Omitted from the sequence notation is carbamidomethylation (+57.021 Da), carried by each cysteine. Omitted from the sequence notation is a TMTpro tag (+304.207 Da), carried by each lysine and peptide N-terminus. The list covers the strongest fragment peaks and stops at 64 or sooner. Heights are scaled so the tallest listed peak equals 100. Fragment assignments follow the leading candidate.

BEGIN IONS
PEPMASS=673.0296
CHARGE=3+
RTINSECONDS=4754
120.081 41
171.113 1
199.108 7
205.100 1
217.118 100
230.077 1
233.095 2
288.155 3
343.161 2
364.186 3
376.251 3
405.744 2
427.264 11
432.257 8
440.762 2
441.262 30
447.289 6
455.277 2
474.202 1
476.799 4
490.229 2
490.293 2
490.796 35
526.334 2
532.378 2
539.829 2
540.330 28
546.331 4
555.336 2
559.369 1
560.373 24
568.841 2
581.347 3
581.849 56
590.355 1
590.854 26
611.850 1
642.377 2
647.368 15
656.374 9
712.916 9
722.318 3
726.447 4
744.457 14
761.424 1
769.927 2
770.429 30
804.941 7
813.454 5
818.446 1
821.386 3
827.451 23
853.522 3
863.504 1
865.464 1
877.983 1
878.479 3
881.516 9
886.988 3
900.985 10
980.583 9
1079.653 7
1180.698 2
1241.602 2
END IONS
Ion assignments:
mz,ion
217.12,y2 +PT
364.19,y3 +F
376.25,b1 +A
447.29,b2 +A
560.37,b3 +L
744.46,b5 +PS
881.52,b6 +H
441.26,b6(2+)
980.58,b7 +V
490.80,b7(2+)
1079.65,b8 +V
540.33,b8(2+)
1180.70,b9 +T
590.85,b9(2+)
656.37,b10(2+) +M
712.92,b11(2+) +L
770.43,b12(2+) +D
827.45,b13(2+) +N
900.99,b14(2+) +F
199.11,y2-H2O
726.45,b5-H2O
863.50,b6-H2O
432.26,b6-H2O(2+)
581.85,b9-H2O(2+)
647.37,b10-H2O(2+)
761.42,b12-H2O(2+)
818.45,b13-H2O(2+)
532.38,a3
853.52,a6
205.10,internal-TM-CO
230.08,internal-DN
233.10,internal-TM
343.16,internal-LDN
474.20,internal-MLDN
490.23,internal-LDNF
120.08,imm(F)
Peptide call: AALPSHVVTMLDNFPT, probability 99%
Monoisotopic mass: 2016.0675 Da
Matched intensity: 87%
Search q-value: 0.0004
Precursor neutral mass: 2016.067 Da
Order not shown by the fragments: P4-S5, P15-T16

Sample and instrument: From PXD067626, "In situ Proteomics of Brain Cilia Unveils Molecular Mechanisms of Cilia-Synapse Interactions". Organism(s): Mus musculus. Sample details: extract: streptavidin-enriched biotinylated proteins; fraction: fraction 8. The sample was digested using trypsin. Fragmentation | HCD.